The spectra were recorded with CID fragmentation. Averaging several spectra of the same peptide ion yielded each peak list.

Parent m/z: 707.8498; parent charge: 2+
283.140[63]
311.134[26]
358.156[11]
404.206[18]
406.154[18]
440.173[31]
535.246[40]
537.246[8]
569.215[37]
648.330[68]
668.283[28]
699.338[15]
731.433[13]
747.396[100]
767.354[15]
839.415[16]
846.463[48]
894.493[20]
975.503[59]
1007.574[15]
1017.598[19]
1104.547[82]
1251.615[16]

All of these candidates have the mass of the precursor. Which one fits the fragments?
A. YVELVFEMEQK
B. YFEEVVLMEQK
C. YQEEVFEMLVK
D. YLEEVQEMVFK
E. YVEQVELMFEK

B
b and y ions matched in the spectrum: 3 for A, 13 for B, 1 for C, 2 for D and 1 for E.

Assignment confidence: confident, 99%
Interpreted peaks: {"y3 +EQK": 404.206, "y4 +M": 535.246, "y5 +L": 648.330, "y6 +V": 747.396, "y7 +V": 846.463, "y8 +E": 975.503, "y9 +E": 1104.547, "y10 +F": 1251.615, "b2 +YF": 311.134, "b3 +E": 440.173, "b4 +E": 569.215, "b5 +V": 668.283, "b6 +V": 767.354, "a2": 283.140, "EEV internal": 358.156, "FEE internal": 406.154}